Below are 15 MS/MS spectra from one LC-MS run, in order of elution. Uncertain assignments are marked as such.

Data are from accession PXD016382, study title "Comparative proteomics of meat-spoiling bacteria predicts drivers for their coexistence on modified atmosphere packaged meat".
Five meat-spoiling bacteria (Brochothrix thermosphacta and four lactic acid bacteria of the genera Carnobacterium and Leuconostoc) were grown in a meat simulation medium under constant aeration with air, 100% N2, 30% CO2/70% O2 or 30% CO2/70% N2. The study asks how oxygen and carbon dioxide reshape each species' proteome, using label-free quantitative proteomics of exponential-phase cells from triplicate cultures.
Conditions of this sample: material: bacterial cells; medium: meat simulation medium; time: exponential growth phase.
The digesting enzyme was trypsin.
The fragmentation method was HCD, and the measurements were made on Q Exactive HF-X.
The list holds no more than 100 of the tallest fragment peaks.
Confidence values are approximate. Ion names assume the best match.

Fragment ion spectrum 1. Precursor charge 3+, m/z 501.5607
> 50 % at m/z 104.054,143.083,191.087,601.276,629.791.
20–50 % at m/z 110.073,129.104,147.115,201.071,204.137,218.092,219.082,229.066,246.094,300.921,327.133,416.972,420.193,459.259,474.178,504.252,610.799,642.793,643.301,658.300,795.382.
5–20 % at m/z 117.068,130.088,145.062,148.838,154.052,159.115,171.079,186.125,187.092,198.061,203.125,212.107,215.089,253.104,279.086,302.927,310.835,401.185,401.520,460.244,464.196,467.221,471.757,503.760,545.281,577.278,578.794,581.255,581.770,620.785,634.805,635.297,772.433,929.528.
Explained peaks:
147.115	y1
459.259	y4
772.433	y7
460.244	y8 2+
503.760	y9 2+
577.278	y10 2+
642.793	y11 2+
219.082	b2
129.104	y1-H2O
130.088	y1-NH3
471.757	y9-CH4SO 2+
545.281	y10-CH4SO 2+
610.799	y11-CH4SO 2+
201.071	b2-H2O
191.087	a2
104.054	M immonium
Likeliest peptide: SMMM(ox)SM(ox)GQKPSQK
Confidence: strong, 95%
Alternatives: none close
Observed mass: 1501.660 Da

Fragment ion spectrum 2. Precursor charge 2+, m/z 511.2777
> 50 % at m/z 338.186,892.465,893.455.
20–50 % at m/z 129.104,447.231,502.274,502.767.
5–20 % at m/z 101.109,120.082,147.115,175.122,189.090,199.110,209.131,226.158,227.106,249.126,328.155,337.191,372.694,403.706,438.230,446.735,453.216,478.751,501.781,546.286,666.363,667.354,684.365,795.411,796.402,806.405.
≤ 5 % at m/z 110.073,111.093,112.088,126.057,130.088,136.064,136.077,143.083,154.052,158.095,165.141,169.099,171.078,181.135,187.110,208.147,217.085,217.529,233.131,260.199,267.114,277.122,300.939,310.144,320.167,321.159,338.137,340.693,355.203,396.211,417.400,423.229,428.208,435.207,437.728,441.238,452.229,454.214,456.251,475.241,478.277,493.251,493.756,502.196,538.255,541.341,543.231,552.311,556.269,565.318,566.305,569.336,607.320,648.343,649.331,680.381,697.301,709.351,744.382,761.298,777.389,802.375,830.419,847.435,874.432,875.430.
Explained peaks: no assignments
Likeliest peptide: unidentified
Observed mass: 1020.541 Da

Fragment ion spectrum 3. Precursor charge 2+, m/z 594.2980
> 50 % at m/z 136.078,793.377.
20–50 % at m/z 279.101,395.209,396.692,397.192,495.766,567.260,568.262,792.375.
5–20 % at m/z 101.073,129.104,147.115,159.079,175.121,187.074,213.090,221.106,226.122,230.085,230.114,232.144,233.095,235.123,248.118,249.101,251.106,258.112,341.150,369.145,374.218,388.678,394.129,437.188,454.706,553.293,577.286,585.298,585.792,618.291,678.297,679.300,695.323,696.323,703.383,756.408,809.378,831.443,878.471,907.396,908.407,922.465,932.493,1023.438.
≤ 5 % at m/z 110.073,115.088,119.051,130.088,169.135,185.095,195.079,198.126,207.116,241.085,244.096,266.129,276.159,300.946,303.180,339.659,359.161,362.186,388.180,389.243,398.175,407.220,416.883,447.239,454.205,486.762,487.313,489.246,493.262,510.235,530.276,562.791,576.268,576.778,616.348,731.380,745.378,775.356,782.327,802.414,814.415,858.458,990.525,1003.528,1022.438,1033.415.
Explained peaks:
147.115	y1
276.159	y2
389.243	y3
809.378	y7
922.465	y8
266.129	b2
129.104	y1-H2O
130.088	y1-NH3
745.378	y7-CH4SO
248.118	b2-H2O
249.101	b2-NH3
362.186	b3-NH3
782.327	b7-NH3
101.073	a1
585.298	precursor-H2O 2+
110.073	H immonium
Likeliest peptide: QHLGTM(ox)DLEK
Confidence: strong, 90%
Alternatives: none close
Observed mass: 1186.581 Da
Further peaks fit a co-eluting peptide: YDDPQGDYGR (2+, m/z 593.25): y1 175.121, y2 232.144, b2 279.101, b3 394.129, y3 395.209, y4 510.235, y5 567.260, y6 695.323, y7 792.375, y8 907.396

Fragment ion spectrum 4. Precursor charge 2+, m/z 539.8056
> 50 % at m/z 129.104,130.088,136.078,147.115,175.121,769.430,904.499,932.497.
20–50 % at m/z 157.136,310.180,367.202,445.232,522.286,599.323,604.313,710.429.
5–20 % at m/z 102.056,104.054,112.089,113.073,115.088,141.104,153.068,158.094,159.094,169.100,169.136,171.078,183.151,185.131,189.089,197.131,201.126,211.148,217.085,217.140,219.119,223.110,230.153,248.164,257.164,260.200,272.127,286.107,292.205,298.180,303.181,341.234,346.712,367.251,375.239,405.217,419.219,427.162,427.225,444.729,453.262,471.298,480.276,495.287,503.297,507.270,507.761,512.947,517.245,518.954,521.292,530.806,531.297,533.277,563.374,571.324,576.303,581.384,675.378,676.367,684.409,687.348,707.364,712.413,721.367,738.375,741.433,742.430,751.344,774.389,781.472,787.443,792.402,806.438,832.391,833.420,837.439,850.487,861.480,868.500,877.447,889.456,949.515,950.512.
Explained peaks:
147.115	y1
310.180	y2
367.202	y3
738.375	y6
185.131	b2
341.234	b3
599.323	b5
712.413	b6
769.430	b7
932.497	b8
129.104	y1-H2O
130.088	y1-NH3
877.447	y7-NH3
157.136	a2
571.324	a5
684.409	a6
741.433	a7
904.499	a8
531.297	precursor-NH3 2+
102.056	E immonium
112.089	R-NH3 immonium
136.078	Y immonium
Likeliest peptide: AIREELGYK
Confidence: very strong, 99%
Alternatives: none close
Observed mass: 1077.597 Da
Further peaks fit a co-eluting peptide: RPIITEASM(ox)AQTER (3+, m/z 540.29): y1 175.121, b3 367.251, y3 405.217, y4 533.277, b5 581.384, y5 604.313, b6 710.429, b7 781.472, b8 868.500

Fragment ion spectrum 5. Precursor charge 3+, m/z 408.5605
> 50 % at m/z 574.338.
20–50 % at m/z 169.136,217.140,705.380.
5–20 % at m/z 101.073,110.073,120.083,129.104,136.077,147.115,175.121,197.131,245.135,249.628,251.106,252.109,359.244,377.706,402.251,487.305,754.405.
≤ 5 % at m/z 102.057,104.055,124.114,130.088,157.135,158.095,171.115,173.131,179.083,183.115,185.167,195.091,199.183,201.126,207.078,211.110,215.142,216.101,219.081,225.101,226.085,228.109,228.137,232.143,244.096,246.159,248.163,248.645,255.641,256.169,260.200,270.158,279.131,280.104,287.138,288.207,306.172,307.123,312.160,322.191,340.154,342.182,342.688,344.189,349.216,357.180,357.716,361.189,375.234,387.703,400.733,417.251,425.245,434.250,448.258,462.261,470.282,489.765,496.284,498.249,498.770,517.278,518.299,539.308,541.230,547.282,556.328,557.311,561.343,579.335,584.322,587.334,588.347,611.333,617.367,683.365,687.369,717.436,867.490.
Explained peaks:
175.121	y1
232.143	y2
402.251	y4
539.308	y5
270.158	y5 2+
683.365	y7
342.182	y7 2+
754.405	y8
377.706	y8 2+
867.490	y9
434.250	y9 2+
498.770	y10 2+
228.137	b2
357.180	b3
158.095	y1-NH3
425.245	y9-H2O 2+
489.765	y10-H2O 2+
547.282	y11-NH3 2+
211.110	b2-NH3
340.154	b3-NH3
102.057	E immonium
110.073	H immonium
Likeliest peptide: LNELAGSHGIGR
Confidence: strong, 90%
Alternatives: none close
Observed mass: 1222.660 Da

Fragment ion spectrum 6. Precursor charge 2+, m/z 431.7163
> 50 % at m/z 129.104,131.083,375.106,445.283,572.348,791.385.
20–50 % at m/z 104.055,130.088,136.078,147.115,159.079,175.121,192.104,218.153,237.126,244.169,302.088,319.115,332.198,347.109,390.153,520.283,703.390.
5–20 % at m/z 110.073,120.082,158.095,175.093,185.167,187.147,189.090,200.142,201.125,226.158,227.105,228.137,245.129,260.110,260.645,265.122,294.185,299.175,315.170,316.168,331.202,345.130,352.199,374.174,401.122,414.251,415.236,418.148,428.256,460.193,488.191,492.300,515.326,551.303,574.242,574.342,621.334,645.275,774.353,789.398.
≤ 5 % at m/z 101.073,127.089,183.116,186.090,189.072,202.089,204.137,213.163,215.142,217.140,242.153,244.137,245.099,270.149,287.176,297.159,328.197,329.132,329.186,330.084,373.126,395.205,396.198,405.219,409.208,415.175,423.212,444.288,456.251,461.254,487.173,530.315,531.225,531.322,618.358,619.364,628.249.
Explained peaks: no assignments
Likeliest peptide: no peptide assigned
Observed mass: 861.418 Da

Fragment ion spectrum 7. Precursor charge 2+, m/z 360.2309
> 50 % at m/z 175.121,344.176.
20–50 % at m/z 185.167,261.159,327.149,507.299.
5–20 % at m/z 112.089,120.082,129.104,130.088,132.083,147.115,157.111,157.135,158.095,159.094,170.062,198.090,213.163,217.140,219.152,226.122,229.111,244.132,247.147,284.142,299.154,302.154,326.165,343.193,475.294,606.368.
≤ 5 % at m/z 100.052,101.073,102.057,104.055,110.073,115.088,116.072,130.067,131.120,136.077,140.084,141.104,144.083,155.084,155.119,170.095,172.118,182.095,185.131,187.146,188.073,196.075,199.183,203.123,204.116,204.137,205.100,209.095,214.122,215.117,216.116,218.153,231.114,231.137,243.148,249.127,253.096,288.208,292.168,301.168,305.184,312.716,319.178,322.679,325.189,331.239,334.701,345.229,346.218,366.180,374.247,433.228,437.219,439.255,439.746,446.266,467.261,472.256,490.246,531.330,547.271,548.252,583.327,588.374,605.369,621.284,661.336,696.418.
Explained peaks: no assignments
Likeliest peptide: unidentified
Observed mass: 718.447 Da

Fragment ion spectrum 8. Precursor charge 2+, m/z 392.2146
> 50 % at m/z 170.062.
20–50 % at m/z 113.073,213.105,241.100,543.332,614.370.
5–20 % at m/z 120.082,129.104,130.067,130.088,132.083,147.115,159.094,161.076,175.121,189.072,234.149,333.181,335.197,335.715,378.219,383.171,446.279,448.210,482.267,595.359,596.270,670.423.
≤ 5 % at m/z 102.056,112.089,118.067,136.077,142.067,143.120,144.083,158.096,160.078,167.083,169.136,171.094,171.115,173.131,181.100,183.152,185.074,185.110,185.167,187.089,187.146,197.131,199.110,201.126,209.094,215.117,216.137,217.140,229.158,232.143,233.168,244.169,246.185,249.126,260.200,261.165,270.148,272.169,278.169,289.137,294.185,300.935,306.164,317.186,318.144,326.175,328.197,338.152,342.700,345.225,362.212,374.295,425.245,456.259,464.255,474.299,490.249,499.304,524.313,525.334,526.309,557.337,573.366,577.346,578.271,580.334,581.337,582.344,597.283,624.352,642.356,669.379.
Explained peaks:
147.115	y1
234.149	y2
335.197	y3
482.267	y4
595.359	y5
189.072	b2
129.104	y1-H2O
130.088	y1-NH3
216.137	y2-H2O
317.186	y3-H2O
464.255	y4-H2O
577.346	y5-H2O
161.076	a2
120.082	F immonium
Likeliest peptide: GMIFTSK
Confidence: strong, 90%
Alternatives: none close
Observed mass: 782.415 Da

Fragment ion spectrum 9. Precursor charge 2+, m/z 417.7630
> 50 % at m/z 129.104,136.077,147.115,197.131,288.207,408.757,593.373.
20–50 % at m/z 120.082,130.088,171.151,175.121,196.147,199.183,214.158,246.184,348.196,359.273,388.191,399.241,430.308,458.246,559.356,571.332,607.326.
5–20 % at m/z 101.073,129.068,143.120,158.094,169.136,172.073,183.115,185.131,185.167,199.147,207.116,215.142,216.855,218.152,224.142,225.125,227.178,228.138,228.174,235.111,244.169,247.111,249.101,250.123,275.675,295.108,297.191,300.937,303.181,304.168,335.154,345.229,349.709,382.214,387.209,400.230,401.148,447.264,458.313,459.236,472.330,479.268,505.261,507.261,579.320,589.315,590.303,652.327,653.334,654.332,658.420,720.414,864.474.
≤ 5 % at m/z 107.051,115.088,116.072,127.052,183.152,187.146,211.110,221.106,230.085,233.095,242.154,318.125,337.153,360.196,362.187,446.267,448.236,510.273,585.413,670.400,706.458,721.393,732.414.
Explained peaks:
147.115	y1
246.184	y2
359.273	y3
430.308	y4
593.373	y5
297.191	y5 2+
706.458	y6
242.154	b2
129.104	y1-H2O
130.088	y1-NH3
228.174	y2-H2O
224.142	b2-H2O
225.125	b2-NH3
387.209	b3-H2O
388.191	b3-NH3
458.246	b4-H2O
571.332	b5-H2O
670.400	b6-H2O
101.073	a1
214.158	a2
408.757	precursor-H2O 2+
348.196	int IYA
447.264	int YAIV
136.077	Y immonium
Likeliest peptide: QIYAIVK
Confidence: strong, 85%
Alternatives: none close
Observed mass: 833.511 Da

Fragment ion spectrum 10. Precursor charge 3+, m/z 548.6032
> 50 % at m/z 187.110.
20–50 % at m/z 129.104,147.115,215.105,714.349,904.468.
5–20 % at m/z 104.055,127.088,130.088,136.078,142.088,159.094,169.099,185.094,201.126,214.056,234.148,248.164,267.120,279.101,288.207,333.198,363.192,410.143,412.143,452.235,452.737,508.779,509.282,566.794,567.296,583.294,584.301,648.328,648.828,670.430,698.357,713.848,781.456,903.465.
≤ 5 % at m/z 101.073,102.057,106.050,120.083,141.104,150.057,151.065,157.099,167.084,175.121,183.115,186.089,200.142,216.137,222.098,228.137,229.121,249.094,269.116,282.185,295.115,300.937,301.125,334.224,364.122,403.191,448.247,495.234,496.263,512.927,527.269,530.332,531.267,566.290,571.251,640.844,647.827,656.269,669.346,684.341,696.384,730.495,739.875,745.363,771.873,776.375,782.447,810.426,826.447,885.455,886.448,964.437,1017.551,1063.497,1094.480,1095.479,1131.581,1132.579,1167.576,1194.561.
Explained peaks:
147.115	y1
333.198	y2
496.263	y3
583.294	y4
696.384	y5
810.426	y6
584.301	y10 2+
640.844	y11 2+
698.357	y12 2+
771.873	y13 2+
249.094	b2
364.122	b3
129.104	y1-H2O
130.088	y1-NH3
739.875	y13-CH4SO 2+
185.094	b2-CH4SO
527.269	precursor-CH4SO 3+
104.055	M immonium
136.078	Y immonium
159.094	W immonium
Likeliest peptide: TM(ox)DIGGDKNLSYWK
Confidence: very strong, 99%
Alternatives: none close
Observed mass: 1642.788 Da

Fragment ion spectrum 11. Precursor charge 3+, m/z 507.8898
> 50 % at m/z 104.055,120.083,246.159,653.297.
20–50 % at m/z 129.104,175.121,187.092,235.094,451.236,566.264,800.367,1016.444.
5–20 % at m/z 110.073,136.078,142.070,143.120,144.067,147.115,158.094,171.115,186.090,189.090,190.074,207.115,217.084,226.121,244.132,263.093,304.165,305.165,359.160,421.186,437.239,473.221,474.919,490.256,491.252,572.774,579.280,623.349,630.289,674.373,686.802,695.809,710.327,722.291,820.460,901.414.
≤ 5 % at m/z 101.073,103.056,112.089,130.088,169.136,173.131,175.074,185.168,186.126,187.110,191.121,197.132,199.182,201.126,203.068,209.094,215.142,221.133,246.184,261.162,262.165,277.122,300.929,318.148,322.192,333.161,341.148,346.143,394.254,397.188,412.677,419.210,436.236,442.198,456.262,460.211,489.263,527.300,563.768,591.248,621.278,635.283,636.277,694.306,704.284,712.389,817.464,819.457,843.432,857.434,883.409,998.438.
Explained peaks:
175.121	y1
304.165	y2
451.236	y3
226.121	y3 2+
566.264	y4
653.297	y5
800.367	y6
901.414	y7
1016.444	y8
572.774	y9 2+
630.289	y10 2+
695.809	y11 2+
263.093	b2
722.291	b6
158.094	y1-NH3
635.283	y5-H2O
318.148	y5-H2O 2+
883.409	y7-H2O
998.438	y8-H2O
563.768	y9-H2O 2+
621.278	y10-H2O 2+
686.802	y11-H2O 2+
704.284	b6-H2O
235.094	a2
175.074	int SD-CO
189.090	int DT-CO
203.068	int SD
217.084	int DT
244.132	int DK
277.122	int FE
359.160	int DKD
460.211	int DKDT
104.055	M immonium
112.089	R-NH3 immonium
120.083	F immonium
Likeliest peptide: MMDKDTFSDFER
Confidence: very strong, 99%
Alternatives: none close
Observed mass: 1520.648 Da

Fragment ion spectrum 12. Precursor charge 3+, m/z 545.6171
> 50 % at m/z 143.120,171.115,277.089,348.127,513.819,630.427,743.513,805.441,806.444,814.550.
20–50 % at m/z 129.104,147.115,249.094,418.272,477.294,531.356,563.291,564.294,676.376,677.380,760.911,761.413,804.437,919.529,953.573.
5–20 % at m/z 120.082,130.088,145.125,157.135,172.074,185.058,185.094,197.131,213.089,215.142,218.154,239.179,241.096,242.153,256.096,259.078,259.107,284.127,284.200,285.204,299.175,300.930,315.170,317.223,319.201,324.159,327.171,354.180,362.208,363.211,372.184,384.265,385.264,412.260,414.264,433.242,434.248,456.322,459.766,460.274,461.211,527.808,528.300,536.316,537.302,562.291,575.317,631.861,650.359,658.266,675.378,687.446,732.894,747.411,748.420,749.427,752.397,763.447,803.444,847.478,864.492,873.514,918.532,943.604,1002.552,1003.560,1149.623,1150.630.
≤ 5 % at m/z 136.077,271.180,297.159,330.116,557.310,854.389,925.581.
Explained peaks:
147.115	y1
218.154	y2
319.201	y3
650.359	y6
763.447	y7
864.492	y8
658.266	b5
129.104	y1-H2O
130.088	y1-NH3
847.478	y8-NH3
854.389	b7-H2O
136.077	Y immonium
Likeliest peptide: DYHQNITISMITAK
Confidence: strong, 90%
Alternatives: none close
Observed mass: 1633.829 Da
Further peaks fit a co-eluting peptide: M(ox)EALVLTGIK (2+, m/z 545.82): b2 277.089, y3 317.223, b3 348.127, y4 418.272, b4 461.211, y5 531.356, y6 630.427, y7 743.513, y8 814.550

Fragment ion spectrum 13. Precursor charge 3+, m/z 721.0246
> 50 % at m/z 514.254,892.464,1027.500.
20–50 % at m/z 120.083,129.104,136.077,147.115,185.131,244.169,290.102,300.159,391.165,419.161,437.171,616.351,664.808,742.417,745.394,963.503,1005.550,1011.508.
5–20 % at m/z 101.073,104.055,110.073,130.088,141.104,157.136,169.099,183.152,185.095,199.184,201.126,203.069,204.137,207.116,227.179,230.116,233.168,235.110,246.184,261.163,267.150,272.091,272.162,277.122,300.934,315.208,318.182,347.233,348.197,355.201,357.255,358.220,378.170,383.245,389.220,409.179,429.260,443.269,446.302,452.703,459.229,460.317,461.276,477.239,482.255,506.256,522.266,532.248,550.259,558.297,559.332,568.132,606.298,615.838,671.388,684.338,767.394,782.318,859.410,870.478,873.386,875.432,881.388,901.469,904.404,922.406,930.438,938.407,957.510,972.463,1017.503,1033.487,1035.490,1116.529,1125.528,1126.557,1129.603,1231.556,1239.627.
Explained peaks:
147.115	y1
246.184	y2
383.245	y3
859.410	y7
930.438	y8
1027.500	y9
514.254	y9 2+
185.131	b2
300.159	b3
922.406	b9
1035.490	b10
129.104	y1-H2O
130.088	y1-NH3
963.503	y9-CH4SO
482.255	y9-CH4SO 2+
904.404	b9-H2O
157.136	a2
272.162	a3
378.170	int FET
104.055	M immonium
110.073	H immonium
120.083	F immonium
Likeliest peptide: LADMGFETGLVPADDM(ox)VHVK
Confidence: very strong, 99%
Alternatives: none close
Observed mass: 2160.052 Da

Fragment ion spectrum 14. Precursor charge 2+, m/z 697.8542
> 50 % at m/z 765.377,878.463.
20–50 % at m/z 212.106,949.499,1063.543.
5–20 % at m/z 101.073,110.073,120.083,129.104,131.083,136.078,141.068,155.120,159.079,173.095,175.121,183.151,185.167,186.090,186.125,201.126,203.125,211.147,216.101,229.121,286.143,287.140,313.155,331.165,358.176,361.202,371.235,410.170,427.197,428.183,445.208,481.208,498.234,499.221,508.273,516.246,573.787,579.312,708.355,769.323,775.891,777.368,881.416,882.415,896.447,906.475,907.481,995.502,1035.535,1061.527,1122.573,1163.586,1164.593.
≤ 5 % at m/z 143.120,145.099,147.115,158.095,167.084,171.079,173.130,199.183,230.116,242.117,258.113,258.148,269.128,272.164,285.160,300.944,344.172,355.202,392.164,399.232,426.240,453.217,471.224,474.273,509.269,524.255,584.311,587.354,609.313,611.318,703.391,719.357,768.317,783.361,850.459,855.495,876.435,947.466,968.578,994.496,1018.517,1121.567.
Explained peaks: no assignments
Likeliest peptide: none found
Observed mass: 1393.694 Da

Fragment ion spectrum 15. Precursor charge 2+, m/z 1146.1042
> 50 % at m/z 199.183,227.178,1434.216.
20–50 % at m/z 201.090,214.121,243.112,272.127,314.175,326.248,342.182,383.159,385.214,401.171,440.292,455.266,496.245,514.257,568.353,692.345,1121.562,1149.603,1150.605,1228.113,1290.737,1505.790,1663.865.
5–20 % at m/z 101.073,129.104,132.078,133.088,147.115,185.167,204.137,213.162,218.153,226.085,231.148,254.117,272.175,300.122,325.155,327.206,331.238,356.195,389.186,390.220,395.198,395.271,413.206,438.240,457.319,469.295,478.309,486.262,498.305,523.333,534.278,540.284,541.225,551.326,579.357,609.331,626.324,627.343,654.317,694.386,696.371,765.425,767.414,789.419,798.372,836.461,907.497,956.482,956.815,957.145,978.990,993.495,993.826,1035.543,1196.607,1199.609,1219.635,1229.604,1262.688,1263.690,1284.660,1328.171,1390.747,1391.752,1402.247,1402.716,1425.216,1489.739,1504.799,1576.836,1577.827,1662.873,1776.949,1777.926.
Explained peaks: no assignments
Likeliest peptide: unknown
Observed mass: 2290.194 Da